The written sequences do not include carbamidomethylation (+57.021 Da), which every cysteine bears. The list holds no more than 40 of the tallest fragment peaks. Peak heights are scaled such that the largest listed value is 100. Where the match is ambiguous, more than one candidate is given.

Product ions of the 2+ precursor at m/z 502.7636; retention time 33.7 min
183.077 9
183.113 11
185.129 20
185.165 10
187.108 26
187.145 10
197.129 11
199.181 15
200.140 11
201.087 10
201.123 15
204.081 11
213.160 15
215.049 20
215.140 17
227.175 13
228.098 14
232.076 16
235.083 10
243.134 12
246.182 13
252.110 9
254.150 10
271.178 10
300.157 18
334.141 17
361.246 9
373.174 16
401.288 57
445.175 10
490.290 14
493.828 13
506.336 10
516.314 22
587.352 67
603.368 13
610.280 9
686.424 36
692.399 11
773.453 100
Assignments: 773.453 (y7), 587.352 (y5), 401.288 (y3), 686.424 (y6), 187.108 (SV internal), 516.314 (y4), 300.157 (ADI internal), 373.174 (SVAD internal), 232.076 (b2), 199.181 (IL-CO internal), 227.175 (IL internal), 204.081 (a2), 271.178 (y2-NH3)
Sequence: ACSVADILR (99%)
Elemental formula: C41H73N13O14S
Theoretical neutral mass: 1003.5121 Da
Intensity explained: 55%
Bonds covered: 5 of 8
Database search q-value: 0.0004
Specificity: one end was not made by the enzyme
Residues the ladder does not order: A1-C2, I7-R9

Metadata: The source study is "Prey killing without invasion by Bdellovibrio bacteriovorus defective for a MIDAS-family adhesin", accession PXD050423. Digestion of the proteins employed trypsin. Acquired on Q Exactive with HCD.